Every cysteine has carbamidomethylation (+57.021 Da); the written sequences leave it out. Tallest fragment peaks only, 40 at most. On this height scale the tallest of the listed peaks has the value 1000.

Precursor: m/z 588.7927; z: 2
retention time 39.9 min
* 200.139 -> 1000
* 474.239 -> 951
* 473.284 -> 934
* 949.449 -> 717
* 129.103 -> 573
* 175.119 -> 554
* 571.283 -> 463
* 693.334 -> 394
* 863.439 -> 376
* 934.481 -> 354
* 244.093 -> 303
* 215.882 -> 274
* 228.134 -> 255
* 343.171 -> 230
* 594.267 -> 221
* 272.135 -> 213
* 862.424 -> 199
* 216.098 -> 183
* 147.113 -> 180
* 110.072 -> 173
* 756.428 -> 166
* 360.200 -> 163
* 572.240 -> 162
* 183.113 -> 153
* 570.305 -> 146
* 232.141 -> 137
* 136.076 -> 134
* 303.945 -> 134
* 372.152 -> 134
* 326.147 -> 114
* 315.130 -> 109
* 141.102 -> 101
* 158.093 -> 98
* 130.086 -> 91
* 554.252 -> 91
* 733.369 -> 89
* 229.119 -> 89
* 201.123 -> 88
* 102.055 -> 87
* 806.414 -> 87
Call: NLSENEETIK
ID confidence: 0.90
Elemental formula: C48H81N13O21
Backbone bonds with an ion: 4 of 9
Protein: Baculoviral IAP repeat-containing protein 1a (Naip1, Q9QWK5)
Taxon: Mus musculus
Measured neutral mass: 1175.571 Da
What each peak is: imm E (102.055) | y1-H2O (129.103) | y1-NH3 (130.086) | y1 (147.113) | a2 (200.139) | b2 (228.134) | y6 (733.369) | y7 (862.424) | y8 (949.449)
Looks chimeric with: NEAGIVSCTAR, charge 2, m/z 589.29; its peaks: y1 (175.119) | b2 (244.093) | b3 (315.130) | b4 (372.152) | y5 (594.267) | y6 (693.334) | y8 (863.439) | y9 (934.481)

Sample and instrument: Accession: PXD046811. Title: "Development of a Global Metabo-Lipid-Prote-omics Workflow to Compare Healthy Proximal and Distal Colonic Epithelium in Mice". The sample is from Mus musculus. Sample conditions: genotype: wild type; health: healthy. The protease here was trypsin. For these measurements the instrument was Q Exactive HF-X and fragmentation was done by HCD.